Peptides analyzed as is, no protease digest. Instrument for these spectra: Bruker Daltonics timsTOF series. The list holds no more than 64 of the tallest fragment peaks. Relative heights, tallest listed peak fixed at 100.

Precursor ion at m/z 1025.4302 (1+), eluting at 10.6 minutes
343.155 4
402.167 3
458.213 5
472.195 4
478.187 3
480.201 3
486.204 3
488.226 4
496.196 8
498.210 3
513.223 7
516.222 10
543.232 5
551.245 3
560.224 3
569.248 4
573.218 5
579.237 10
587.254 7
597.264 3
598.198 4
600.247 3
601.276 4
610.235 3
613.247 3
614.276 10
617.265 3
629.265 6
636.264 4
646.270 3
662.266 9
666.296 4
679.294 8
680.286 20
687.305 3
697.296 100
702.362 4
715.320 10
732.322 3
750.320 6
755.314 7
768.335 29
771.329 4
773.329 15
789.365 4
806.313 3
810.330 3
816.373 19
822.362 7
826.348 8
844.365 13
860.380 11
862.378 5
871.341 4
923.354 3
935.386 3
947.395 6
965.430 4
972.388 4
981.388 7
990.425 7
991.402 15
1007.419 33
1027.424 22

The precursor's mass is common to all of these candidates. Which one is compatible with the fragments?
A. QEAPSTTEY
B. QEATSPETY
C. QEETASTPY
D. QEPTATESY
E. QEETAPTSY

Option A, QEAPSTTEY.

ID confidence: 0.99
Peak annotations: 697.296 y6 | 1007.419 precursor-H2O | 768.335 y7 | 816.373 a8 | 844.365 b8 | 516.222 internal PSTTE | 614.276 b6 | 715.320 b7 | 679.294 y6-H2O | 496.196 b5-NH3 | 826.348 b8-H2O | 513.223 b5 | 750.320 y7-H2O | 600.247 y5